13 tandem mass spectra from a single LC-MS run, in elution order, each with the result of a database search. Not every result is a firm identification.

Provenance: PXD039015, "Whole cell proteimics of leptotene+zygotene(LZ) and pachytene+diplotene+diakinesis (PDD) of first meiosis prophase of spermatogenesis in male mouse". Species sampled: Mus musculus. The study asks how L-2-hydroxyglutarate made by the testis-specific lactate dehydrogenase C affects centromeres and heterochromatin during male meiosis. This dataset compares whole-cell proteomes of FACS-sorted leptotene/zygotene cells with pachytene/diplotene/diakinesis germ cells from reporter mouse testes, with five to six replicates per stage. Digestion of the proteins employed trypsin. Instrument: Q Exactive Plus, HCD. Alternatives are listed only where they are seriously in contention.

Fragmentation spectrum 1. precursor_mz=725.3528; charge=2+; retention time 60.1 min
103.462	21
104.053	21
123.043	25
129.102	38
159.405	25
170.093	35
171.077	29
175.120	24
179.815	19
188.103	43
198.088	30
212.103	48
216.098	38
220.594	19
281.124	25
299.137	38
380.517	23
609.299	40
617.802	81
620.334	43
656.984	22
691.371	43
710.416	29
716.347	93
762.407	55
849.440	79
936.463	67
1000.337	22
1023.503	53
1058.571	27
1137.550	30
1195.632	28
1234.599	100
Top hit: QSPNSSSAATSVASR
Confidence: 0.98
Annotated peaks:
- y1, 175.120
- y6, 620.334
- y7, 691.371
- y8, 762.407
- y9, 849.440
- y10, 936.463
- y11, 1023.503
- y12, 1137.550
- y13, 1234.599
- y13++, 617.802
- b2, 216.098
- b2-H2O, 198.088
- a2, 188.103
- parent-H2O++, 716.347
- int(PN), 212.103

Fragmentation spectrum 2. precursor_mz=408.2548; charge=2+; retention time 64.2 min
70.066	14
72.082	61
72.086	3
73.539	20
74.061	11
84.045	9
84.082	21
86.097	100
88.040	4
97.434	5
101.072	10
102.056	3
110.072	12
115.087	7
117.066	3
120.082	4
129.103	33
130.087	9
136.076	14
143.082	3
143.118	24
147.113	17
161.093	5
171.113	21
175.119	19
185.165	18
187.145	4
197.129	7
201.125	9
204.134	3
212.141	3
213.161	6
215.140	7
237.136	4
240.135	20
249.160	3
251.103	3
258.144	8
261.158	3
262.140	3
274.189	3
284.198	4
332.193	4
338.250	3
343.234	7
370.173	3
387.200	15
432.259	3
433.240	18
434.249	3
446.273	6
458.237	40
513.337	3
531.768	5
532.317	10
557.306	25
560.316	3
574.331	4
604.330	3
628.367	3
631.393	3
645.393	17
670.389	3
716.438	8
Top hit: VALVTGQK
Confidence: 0.99
Annotated peaks:
- y1, 147.113
- y3, 332.193
- y4, 433.240
- y5, 532.317
- y6, 645.393
- y7, 716.438
- b2, 171.113
- b3, 284.198
- y1-H2O, 129.103
- y1-NH3, 130.087
- y2-NH3, 258.144
- y6-NH3, 628.367
- a2, 143.118
- int(LV-CO), 185.165
- int(VT), 201.125
- int(LV), 213.161
- immonium V, 72.082
- immonium T, 74.061
- immonium Q-NH3, 84.045
- immonium K-NH3, 84.082
- immonium L/I, 86.097
- immonium Q, 101.072
Probably mixed in: GSLVAPDR (2+, m/z 407.73): y1 175.119, y3 387.200, y4 458.237, y5 557.306, y6 670.389

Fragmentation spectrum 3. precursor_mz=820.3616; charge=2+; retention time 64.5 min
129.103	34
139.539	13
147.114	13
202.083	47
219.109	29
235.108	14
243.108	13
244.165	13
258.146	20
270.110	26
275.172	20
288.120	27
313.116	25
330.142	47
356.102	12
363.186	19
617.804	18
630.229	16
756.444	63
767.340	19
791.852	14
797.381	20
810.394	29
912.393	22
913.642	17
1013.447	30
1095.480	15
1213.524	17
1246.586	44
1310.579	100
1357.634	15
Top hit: SNQPAETDSM(ox)SLSEK
Confidence: 0.99
Annotated peaks:
- y1, 147.114
- y3, 363.186
- y7, 797.381
- y8, 912.393
- y9, 1013.447
- y11, 1213.524
- y12, 1310.579
- b2, 202.083
- b3, 330.142
- y1-H2O, 129.103
- y2-H2O, 258.146
- y12-CH4SO, 1246.586
- b3-NH3, 313.116
- int(NQ), 243.108

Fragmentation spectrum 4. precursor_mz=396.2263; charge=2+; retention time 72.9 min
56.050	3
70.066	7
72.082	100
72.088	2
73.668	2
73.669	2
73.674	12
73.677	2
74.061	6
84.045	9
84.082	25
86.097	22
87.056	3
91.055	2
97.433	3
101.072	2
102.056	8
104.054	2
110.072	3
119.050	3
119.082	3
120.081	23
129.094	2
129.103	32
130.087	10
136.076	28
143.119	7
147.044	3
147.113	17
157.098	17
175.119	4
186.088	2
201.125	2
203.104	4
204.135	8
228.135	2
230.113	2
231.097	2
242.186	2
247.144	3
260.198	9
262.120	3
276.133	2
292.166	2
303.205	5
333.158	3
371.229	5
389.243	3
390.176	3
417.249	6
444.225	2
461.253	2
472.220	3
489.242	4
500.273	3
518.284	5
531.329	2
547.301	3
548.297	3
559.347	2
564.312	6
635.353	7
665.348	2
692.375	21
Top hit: VGAFNVGK
Confidence: 0.99
Annotated peaks:
- y1, 147.113
- y2, 204.135
- y3, 303.205
- y4, 417.249
- y5, 564.312
- y6, 635.353
- y7, 692.375
- b2, 157.098
- b3, 228.135
- b5, 489.242
- y1-NH3, 130.087
- b5-NH3, 472.220
- a2, 129.103
- a5, 461.253
- int(FN), 262.120
- int(GAF), 276.133
- int(AFN), 333.158
- int(GAFN), 390.176
- immonium V, 72.082
- immonium K-NH3, 84.082
- immonium N, 87.056
- immonium F, 120.081

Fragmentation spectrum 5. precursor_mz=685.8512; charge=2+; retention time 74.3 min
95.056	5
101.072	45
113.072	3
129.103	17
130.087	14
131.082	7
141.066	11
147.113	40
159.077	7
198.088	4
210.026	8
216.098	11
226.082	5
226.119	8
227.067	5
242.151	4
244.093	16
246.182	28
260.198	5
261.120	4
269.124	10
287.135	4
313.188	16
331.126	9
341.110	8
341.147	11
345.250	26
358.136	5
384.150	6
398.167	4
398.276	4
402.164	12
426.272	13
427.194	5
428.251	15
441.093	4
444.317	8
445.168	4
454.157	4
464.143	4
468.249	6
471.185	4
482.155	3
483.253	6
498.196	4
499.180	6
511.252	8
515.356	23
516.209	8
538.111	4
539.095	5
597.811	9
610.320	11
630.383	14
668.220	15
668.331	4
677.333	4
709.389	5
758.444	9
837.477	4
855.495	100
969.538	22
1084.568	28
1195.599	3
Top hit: ASQDNPQDGIVVK
Confidence: 0.99
Annotated peaks:
- y1, 147.113
- y2, 246.182
- y3, 345.250
- y5, 515.356
- y6, 630.383
- y7, 758.444
- y8, 855.495
- y8++, 428.251
- y9, 969.538
- y10, 1084.568
- b2, 159.077
- b3, 287.135
- b4, 402.164
- b5, 516.209
- y1-H2O, 129.103
- y1-NH3, 130.087
- y8-H2O, 837.477
- y11-NH3, 1195.599
- y11-H2O++, 597.811
- b2-H2O, 141.066
- b3-H2O, 269.124
- b4-H2O, 384.150
- b5-H2O, 498.196
- b5-NH3, 499.180
- a2, 131.082
- parent-NH3++, 677.333
- int(SQ-H2O), 198.088
- int(SQ), 216.098
- int(PQ), 226.119
- int(QD), 244.093
- int(SQD), 331.126
- int(PQD), 341.147
- int(QDN), 358.136
- int(PQDG), 398.167
- int(SQDN), 445.168
- int(PQDGI), 511.252
- int(PQDGIV), 610.320
- immonium Q, 101.072

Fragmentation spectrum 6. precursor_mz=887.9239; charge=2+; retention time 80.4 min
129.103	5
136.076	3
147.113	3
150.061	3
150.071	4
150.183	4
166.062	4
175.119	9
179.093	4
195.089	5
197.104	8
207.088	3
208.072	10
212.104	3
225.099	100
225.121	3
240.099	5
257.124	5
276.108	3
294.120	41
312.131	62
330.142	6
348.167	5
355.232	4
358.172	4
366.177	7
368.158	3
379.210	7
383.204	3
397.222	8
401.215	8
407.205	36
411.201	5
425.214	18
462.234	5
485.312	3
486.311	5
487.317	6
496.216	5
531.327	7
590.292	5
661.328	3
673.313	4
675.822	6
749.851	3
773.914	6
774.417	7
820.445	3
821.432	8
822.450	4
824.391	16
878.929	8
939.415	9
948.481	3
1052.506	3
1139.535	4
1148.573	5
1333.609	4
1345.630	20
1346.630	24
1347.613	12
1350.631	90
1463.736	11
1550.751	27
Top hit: SHSLPNSLDYAQASER
Confidence: 0.99
Annotated peaks:
- y1, 175.119
- y4, 462.234
- y5, 590.292
- y6, 661.328
- y7, 824.391
- y8, 939.415
- y9, 1052.506
- y10, 1139.535
- y12, 1350.631
- y12++, 675.822
- y14, 1550.751
- b2, 225.099
- b3, 312.131
- b4, 425.214
- y12-NH3, 1333.609
- b2-H2O, 207.088
- b3-H2O, 294.120
- b4-H2O, 407.205
- a2, 197.104
- a4, 397.222
- int(PN), 212.104
- int(AQAS), 358.172
- immonium Y, 136.076

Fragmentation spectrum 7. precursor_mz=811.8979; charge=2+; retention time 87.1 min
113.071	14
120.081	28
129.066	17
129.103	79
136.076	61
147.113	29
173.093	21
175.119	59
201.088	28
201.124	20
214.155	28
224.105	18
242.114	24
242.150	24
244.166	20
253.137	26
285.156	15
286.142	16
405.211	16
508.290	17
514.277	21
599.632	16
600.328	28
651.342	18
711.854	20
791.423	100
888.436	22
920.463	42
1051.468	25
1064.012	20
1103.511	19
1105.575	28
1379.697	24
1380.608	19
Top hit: AETDTGKEPWGLYR
Confidence: 0.90
Annotated peaks:
- y1, 175.119
- y4, 508.290
- y6, 791.423
- y7, 920.463
- y9, 1105.575
- y12++, 711.854
- b2, 201.088
- a2, 173.093
- immonium Y, 136.076

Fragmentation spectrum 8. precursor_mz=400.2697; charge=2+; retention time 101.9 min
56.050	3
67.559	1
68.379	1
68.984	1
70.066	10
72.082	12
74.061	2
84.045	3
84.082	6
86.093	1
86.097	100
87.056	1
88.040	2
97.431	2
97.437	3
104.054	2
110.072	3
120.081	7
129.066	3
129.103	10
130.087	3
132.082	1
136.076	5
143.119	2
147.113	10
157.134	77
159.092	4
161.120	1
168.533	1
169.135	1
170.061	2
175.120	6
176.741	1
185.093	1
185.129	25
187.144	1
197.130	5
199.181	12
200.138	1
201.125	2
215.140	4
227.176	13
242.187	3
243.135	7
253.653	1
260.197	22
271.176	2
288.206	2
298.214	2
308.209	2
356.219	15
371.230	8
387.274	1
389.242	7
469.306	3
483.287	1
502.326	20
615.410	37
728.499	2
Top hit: ALLLELK
Confidence: 0.99
Annotated peaks:
- y1, 147.113
- y2, 260.197
- y3, 389.242
- y4, 502.326
- y5, 615.410
- y5++, 308.209
- y6, 728.499
- b2, 185.129
- b3, 298.214
- y1-H2O, 129.103
- y1-NH3, 130.087
- y2-H2O, 242.187
- y3-H2O, 371.230
- a2, 157.134
- int(LL-CO), 199.181
- int(LE-CO), 215.140
- int(LL), 227.176
- int(LE), 243.135
- int(LLE), 356.219
- int(LLLE), 469.306
- immonium E-H2O, 84.045
- immonium K-NH3, 84.082
- immonium L/I, 86.097

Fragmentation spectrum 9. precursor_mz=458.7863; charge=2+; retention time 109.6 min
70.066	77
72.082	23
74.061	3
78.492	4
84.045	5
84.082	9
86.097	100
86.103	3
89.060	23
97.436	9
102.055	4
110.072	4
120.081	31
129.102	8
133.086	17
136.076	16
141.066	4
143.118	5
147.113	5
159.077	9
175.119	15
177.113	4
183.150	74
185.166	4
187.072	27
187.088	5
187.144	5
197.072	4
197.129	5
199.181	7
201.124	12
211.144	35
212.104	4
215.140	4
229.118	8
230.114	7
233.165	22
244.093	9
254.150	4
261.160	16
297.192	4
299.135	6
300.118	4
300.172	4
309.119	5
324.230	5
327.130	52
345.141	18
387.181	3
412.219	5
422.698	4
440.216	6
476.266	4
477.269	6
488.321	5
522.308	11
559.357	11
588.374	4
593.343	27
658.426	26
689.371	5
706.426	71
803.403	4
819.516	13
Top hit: PLLAFLSR
Confidence: 0.70
Annotated peaks:
- y1, 175.119
- y4, 522.308
- y5, 593.343
- y6, 706.426
- y7, 819.516
- b2, 211.144
- b3, 324.230
- a2, 183.150
- int(LS), 201.124
- int(FL-CO), 233.165
- int(FL), 261.160
- immonium P, 70.066
- immonium L/I, 86.097
- immonium F, 120.081

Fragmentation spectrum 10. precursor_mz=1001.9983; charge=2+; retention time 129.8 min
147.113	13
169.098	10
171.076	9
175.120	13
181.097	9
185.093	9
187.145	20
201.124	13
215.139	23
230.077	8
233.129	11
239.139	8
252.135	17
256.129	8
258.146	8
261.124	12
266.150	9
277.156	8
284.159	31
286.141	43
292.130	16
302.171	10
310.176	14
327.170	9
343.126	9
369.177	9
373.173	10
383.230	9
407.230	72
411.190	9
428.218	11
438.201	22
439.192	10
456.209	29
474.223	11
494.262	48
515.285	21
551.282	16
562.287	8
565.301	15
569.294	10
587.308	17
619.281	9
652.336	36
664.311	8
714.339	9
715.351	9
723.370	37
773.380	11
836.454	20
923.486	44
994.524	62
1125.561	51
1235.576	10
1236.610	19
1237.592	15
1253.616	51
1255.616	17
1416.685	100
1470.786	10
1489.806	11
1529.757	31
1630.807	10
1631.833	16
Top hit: GDISTLYQMASLASASPYK
Confidence: 0.99
Annotated peaks:
- y1, 147.113
- y2, 310.176
- y3, 407.230
- y4, 494.262
- y5, 565.301
- y6, 652.336
- y7, 723.370
- y8, 836.454
- y9, 923.486
- y10, 994.524
- y11, 1125.561
- y12, 1253.616
- y13, 1416.685
- y14, 1529.757
- y15, 1630.807
- b3, 286.141
- b4, 373.173
- b5, 474.223
- b6, 587.308
- y12-NH3, 1236.610
- b5-H2O, 456.209
- b6-H2O, 569.294
- a3, 258.146
- int(SP), 185.093
- int(TL-CO), 187.145
- int(IS), 201.124
- int(TL), 215.139
- int(PY-CO), 233.129
- int(ASP), 256.129
- int(PY), 261.124
- int(LY), 277.156
- int(IST-H2O), 284.159
- int(YQ), 292.130
- int(IST), 302.171

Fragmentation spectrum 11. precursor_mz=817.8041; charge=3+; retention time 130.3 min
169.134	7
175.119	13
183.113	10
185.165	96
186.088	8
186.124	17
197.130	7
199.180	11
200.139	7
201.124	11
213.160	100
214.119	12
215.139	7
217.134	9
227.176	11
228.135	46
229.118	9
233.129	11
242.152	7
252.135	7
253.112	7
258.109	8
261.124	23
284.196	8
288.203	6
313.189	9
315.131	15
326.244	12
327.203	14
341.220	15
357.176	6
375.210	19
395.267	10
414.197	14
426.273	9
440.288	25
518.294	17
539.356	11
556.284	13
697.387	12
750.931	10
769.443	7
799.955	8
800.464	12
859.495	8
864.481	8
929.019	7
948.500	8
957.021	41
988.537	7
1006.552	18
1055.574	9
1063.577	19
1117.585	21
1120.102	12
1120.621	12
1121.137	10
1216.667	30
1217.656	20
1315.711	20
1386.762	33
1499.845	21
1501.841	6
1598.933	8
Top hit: VLLNVGQEVIAVVEENKVSNGLK
Confidence: 0.99
Annotated peaks:
- y5, 518.294
- y8, 859.495
- y9, 988.537
- y10, 1117.585
- y12, 1315.711
- y13, 1386.762
- y14, 1499.845
- y15++, 799.955
- y16++, 864.481
- y18++, 957.021
- y19++, 1006.552
- y20++, 1063.577
- b2, 213.160
- b3, 326.244
- b4, 440.288
- b5, 539.356
- y18-NH3++, 948.500
- a2, 185.165
- int(GQ), 186.088
- int(NV-CO), 186.124
- int(LL-CO), 199.180
- int(LN-CO), 200.139
- int(EV-CO), 201.124
- int(NV), 214.119
- int(LL), 227.176
- int(LN), 228.135
- int(EV), 229.118
- int(QE), 258.109
- int(VIA), 284.196
- int(GQE), 315.131
- int(LNV), 327.203
- int(LLN), 341.220
- int(QEV), 357.176
- int(VGQE), 414.197

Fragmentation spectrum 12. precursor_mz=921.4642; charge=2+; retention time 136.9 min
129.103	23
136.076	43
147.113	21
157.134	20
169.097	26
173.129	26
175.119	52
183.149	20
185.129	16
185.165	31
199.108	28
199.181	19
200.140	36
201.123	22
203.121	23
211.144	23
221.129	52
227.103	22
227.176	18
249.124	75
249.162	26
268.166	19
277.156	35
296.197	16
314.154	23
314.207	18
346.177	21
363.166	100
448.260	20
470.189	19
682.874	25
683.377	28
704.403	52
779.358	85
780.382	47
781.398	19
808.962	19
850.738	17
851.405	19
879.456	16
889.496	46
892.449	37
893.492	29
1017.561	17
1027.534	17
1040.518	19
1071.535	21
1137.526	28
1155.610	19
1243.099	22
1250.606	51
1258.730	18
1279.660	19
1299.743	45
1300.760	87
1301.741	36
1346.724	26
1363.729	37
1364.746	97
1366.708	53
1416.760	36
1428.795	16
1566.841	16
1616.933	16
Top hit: MVTFLLNMLPDQEYK
Confidence: 0.90
Annotated peaks:
- y1, 147.113
- y6, 779.358
- y7, 892.449
- y9, 1137.526
- y10, 1250.606
- y1-H2O, 129.103
- b3-H2O, 314.154
- a2, 203.121
- immonium Y, 136.076

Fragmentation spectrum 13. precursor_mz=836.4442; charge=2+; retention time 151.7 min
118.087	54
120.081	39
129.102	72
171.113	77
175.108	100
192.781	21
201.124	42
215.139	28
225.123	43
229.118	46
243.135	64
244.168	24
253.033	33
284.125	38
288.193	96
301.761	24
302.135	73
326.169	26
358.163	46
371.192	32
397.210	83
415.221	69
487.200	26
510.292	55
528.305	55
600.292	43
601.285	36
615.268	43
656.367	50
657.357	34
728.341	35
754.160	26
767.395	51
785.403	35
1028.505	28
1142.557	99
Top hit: ETALLQELEDLELGV
Confidence: 0.99
Annotated peaks:
- y1, 118.087
- y2, 175.108
- y3, 288.193
- b3, 302.135
- b4, 415.221
- b5, 528.305
- b6, 656.367
- b7, 785.403
- b10, 1142.557
- b3-H2O, 284.125
- b4-H2O, 397.210
- b5-H2O, 510.292
- b7-H2O, 767.395
- int(LG), 171.113
- int(DL-CO), 201.124
- int(EL-CO), 215.139
- int(EL-H2O), 225.123
- int(DL), 229.118
- int(EL), 243.135
- int(LED), 358.163
- int(LQE), 371.192